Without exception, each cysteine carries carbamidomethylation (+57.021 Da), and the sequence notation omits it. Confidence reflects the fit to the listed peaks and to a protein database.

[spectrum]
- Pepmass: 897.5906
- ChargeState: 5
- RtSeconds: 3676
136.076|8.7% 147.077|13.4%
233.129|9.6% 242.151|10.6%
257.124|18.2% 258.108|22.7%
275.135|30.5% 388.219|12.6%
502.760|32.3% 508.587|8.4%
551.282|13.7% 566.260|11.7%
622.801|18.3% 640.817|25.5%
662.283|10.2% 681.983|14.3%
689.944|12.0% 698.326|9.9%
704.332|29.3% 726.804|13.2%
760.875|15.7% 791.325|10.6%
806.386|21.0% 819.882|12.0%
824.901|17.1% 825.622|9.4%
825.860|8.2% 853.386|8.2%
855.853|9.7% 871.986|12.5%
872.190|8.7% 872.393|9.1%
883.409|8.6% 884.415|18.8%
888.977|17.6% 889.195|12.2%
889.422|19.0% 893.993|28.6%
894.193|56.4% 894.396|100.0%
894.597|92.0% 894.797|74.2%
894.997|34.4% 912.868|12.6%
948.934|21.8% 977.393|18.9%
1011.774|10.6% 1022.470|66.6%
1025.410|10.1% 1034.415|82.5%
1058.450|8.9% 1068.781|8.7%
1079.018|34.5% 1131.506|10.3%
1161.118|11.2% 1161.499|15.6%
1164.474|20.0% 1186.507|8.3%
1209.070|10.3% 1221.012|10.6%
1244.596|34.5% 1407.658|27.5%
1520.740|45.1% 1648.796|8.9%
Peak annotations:
- 502.760: y9++
- 640.817: y11++
- 698.326: y12++
- 508.587: y13+++
- 819.882: y14++
- 884.415: y15++
- 948.934: y16++
- 1022.470: y17++
- 681.983: y17+++
- 1079.018: y18++
- 1209.070: y20++
- 806.386: y20+++
- 1058.450: b8
- 1186.507: b9
- 662.283: b10++
- 726.804: b11++
- 791.325: b12++
- 912.868: b14++
- 977.393: b15++
- 1034.415: b16++
- 689.944: b16+++
- 1164.474: b18++
- 1221.012: b19++
- 1068.781: b25+++
- 1025.410: b16-H2O++
- 893.993: precursor-H2O^5
- 894.193: precursor-NH3^5
- 257.124: internal QQ
- 258.108: internal EQ
- 136.076: imm Y
- 894.396: precursor-NH3^5 isotope
- 894.597: precursor-NH3^5 2nd isotope
- 894.797: precursor-NH3^5 3rd isotope
Peptide: EREEEQQEQHEEQDENPYIFEEDKDFETRVETEGGR
ID confidence: 90%
Runners-up: none in contention
Modified residues: none
Calculated monoisotopic mass: 4482.9232 Da
Precursor error: -1.5 ppm
Explained intensity: 64%
Cleavages seen: 17 of 35
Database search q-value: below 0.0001
Precursor neutral mass: 4482.917 Da

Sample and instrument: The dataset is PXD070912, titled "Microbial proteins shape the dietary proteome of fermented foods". Metaproteomic survey of 17 fermented foods, each analysed in triplicate, to measure how much microbial protein contributes to the food proteome. This subset holds three tempeh runs. Sample details: material: tempeh; extract: SDS lysate, S-Trap tryptic peptides. Proteolytic enzyme: trypsin. For these measurements the instrument was Orbitrap Exploris 480 and fragmentation was done by HCD.